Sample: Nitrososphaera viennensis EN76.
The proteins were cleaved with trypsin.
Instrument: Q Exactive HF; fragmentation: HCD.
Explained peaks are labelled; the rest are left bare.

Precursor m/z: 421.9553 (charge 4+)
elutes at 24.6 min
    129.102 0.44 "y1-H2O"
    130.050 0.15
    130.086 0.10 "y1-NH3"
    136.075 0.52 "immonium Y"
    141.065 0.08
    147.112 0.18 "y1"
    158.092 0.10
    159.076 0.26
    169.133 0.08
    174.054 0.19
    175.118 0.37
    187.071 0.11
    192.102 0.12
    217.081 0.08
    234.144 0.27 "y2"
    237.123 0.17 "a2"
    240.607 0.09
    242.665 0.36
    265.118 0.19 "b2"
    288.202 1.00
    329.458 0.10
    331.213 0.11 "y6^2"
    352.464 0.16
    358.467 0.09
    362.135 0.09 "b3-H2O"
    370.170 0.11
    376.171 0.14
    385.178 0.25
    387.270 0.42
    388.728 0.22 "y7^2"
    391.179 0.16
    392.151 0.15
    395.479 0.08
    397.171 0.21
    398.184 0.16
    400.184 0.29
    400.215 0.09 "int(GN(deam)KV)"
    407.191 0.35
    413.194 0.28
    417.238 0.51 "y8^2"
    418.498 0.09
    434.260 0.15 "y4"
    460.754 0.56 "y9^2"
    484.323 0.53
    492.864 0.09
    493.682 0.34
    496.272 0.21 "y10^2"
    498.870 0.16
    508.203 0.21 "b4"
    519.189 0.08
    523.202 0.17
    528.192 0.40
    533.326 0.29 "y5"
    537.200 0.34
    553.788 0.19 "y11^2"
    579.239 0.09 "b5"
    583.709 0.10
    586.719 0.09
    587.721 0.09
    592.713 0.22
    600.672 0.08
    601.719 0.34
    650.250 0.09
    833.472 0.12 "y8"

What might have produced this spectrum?
  YTDQADASGN(deam)KVTVSK (99%)

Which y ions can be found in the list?
y1, y2, y4, y5, y6, y7, y8, y9, y10 and y11.

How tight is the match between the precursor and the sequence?
Referenced to the computed m/z of 421.9561, the error is -1.8 ppm.